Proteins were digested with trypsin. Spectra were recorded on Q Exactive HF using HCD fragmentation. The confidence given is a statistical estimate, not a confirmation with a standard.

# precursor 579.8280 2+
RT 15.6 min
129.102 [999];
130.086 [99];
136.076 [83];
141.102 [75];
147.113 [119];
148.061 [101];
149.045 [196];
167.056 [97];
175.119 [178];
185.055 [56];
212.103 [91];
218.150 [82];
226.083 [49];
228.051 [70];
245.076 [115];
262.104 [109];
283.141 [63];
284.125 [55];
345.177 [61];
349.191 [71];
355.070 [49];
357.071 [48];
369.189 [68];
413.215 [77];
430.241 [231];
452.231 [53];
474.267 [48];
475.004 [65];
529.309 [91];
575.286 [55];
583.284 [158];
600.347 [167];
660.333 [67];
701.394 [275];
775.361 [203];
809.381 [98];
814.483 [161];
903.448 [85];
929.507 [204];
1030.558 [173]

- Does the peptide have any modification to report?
  No, there is none to report.

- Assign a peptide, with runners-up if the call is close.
  KTDLTAVPASR
Reliability: firm, 99%
Close rivals: none

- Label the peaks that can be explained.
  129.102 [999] ?;
130.086 [99] ?;
136.076 [83] ?;
141.102 [75] ?;
147.113 [119] ?;
148.061 [101] ?;
149.045 [196] ?;
167.056 [97] ?;
175.119 [178] y1;
185.055 [56] ?;
212.103 [91] ?;
218.150 [82] ?;
226.083 [49] ?;
228.051 [70] ?;
245.076 [115] ?;
262.104 [109] ?;
283.141 [63] ?;
284.125 [55] ?;
345.177 [61] b3;
349.191 [71] ?;
355.070 [49] ?;
357.071 [48] ?;
369.189 [68] ?;
413.215 [77] y4-NH3;
430.241 [231] y4;
452.231 [53] ?;
474.267 [48] ?;
475.004 [65] ?;
529.309 [91] y5;
575.286 [55] ?;
583.284 [158] ?;
600.347 [167] y6;
660.333 [67] ?;
701.394 [275] y7;
775.361 [203] ?;
809.381 [98] ?;
814.483 [161] y8;
903.448 [85] ?;
929.507 [204] y9;
1030.558 [173] y10

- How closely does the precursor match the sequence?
  theoretical_mz=579.8275; error=+0.9 ppm.

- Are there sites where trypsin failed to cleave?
  Missed after K1; count 1.